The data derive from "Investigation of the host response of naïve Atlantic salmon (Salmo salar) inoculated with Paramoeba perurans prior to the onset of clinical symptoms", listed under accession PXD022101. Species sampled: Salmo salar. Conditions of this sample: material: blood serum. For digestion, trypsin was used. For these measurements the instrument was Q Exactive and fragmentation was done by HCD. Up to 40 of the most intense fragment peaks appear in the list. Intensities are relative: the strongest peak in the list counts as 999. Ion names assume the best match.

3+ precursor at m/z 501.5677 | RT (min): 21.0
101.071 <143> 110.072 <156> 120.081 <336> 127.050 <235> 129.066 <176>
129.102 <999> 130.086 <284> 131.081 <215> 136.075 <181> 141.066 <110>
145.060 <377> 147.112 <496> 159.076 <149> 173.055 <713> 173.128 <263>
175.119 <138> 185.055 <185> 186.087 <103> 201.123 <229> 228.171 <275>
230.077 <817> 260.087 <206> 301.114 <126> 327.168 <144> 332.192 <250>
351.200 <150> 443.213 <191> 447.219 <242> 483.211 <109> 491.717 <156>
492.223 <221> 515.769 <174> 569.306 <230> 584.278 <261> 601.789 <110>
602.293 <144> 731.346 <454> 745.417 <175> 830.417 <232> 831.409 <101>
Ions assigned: 147.112 -> y1 +K, 332.192 -> y3 +GQ, 447.219 -> y4 +N[Deamidated], 584.278 -> y5 +H, 731.346 -> y6 +F, 830.417 -> y7 +V, 515.769 -> y9++ +SL, 601.789 -> y11++ +GD, 173.055 -> b2 +DG, 230.077 -> b3 +G, 301.114 -> b4 +A, 129.102 -> y1-H2O, 130.086 -> y1-NH3, 145.060 -> a2, 129.066 -> GA internal, 173.128 -> SL-CO internal, 186.087 -> GQ internal, 201.123 -> SL internal, 260.087 -> GDS internal, 101.071 -> immonium Q, 110.072 -> immonium H, 120.081 -> immonium F, 602.293 -> y11++ 13C
What it could be:
1) DGGAGDSLVFHN[Deamidated]GQK, probability 98%
PTMs: deamidation on N12 | Calculated mass: 1501.6797 Da | Precursor mass error: +1.0 ppm | Explained intensity: 71% | Bonds covered: 10 of 14 | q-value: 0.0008 | Protein: Microfibril-associated glycoprotein 4-like isoform X1 (LOC106591053, A0A1S3QCJ5)